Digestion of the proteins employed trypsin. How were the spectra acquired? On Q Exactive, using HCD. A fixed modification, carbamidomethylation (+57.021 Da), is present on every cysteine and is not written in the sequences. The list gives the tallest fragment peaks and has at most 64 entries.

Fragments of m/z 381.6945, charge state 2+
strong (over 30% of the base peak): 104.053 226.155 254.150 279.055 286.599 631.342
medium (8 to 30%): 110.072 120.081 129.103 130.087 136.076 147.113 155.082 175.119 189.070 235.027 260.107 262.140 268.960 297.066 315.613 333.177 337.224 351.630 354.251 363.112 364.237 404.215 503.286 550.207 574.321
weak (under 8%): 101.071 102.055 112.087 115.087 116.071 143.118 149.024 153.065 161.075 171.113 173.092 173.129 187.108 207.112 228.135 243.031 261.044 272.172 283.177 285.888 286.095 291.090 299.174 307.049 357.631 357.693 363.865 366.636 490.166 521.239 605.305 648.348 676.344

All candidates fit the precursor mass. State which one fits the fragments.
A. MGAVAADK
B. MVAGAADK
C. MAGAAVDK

Pick A, MGAVAADK.

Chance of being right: 0.99
Fragment assignments: 147.11 is y1, 262.14 is y2, 333.18 is y3, 404.22 is y4, 503.29 is y5, 574.32 is y6, 631.34 is y7, 189.07 is b2, 260.11 is b3, 129.10 is y1-H2O, 130.09 is y1-NH3, 161.08 is a2, 228.14 is int GAV, 299.17 is int GAVA, 104.05 is immonium M